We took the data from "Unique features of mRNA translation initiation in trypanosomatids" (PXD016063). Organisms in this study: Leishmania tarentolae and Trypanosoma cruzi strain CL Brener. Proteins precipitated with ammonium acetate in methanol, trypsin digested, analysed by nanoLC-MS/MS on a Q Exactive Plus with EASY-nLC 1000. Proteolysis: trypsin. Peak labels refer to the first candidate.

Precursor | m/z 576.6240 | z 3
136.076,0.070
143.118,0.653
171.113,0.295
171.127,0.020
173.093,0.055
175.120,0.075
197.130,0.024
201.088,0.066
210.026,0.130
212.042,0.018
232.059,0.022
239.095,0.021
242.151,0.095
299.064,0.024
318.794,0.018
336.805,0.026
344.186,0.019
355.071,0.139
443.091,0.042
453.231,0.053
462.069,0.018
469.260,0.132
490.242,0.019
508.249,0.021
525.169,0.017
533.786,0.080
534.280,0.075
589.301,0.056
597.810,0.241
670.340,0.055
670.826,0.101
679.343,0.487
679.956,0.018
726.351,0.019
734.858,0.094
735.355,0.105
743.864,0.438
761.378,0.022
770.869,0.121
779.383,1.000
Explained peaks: y1 +R (175.12); y5++ (344.19); y7++ +HI (469.26); y8++ +E (533.79); y9++ +Q (597.81); y10++ +Y (679.34); y11++ +E (743.86); y12++ +A (779.38); b2 +GL (171.11); b3 +A (242.15); y5-NH3 (670.34); y9-NH3++ (589.30); y10-NH3++ (670.83); y11-H2O++ (734.86); y11-NH3++ (735.36); y12-NH3++ (770.87); a2 (143.12); internal AE-CO (173.09); internal AE (201.09); immonium Y (136.08)
Sequence: GLAEYQEHINQNRR (secure)
Calculated mass: 1726.8499 Da
Share of listed intensity explained: 85%
Bond coverage: 8 of 13
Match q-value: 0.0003
Order taken from the database: G1-L2, H8-I9, N10-R13